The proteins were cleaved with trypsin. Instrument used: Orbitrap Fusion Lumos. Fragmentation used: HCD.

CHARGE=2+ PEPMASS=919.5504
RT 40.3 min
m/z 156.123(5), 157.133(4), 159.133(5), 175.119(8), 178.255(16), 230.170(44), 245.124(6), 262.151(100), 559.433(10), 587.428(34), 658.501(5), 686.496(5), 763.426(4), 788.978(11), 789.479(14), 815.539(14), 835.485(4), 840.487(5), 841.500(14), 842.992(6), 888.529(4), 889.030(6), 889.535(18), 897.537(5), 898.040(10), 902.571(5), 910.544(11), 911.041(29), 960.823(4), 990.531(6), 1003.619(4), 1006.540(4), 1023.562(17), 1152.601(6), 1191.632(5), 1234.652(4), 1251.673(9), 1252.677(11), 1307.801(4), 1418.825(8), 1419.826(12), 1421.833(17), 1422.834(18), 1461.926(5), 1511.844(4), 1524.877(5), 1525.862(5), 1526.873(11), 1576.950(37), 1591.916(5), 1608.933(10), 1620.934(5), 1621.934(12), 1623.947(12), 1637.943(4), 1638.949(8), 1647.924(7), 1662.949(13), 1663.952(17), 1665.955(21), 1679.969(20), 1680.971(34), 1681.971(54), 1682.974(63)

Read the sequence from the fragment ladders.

The precursor's neutral mass is 1837.086 Da, given m/z 919.5504 and charge 2+.

The y series is read from the C-terminus and starts from water plus a proton (19.018):
y1 175.119: +156.101 = R
y2 262.151: +87.032 = S
y ion 835.485: +573.334 = a stretch of undetermined residues
y ion 1023.562: +188.077 = possibly G + M, or S + T
y ion 1152.601: +129.039 = E
y ion 1251.673: +99.072 = V
MH+ minus the last y ion: 586.42 = K(+229.16) with the terminal +229.16

Starting from a proton (1.007), the b series reads from the N-terminus:
b1 587.428: +586.421 = K(+229.16) with the terminal +229.16
b2 686.496: +99.068 = V
b3 815.539: +129.043 = E
b4 902.571: +87.032 = S
b5 1003.619: +101.048 = T
b7 1461.926: +458.307 = possibly K(+229.16) + T
b8 1576.950: +115.024 = D
How far from the last b ion to MH+ minus water? 243.13 = possibly R + S

Reading, N- to C-terminus: [+229.1629]-K[+229.1629]VEST<458.307>DSR (unresolved stretches are given as masses).

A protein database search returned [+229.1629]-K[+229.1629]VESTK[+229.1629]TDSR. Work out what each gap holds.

K[+229.1629]T weighs 458.306, for the gap of 458.307.
Whole peptide: calculated 1837.088 Da, measured 1837.086.

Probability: 0.99
Marked peaks: 262.151 (y2), 230.170 (whole tag), 1576.950 (b8), 587.428 (b1), 911.041 (prec-NH3^2), 1023.562 (y7), 815.539 (b3), 789.479 (b8^2 isotope), 788.978 (b8^2), 910.544 (prec-H2O^2), 1252.677 (y9 isotope), 559.433 (a1), 1251.673 (y9), 175.119 (y1), 1152.601 (y8), 245.124 (y2-NH3), 658.501 (a2), 686.496 (b2), 902.571 (b4), 1461.926 (b7), 1006.540 (y7-NH3), 835.485 (y5), 1003.619 (b5), 1234.652 (y9-NH3)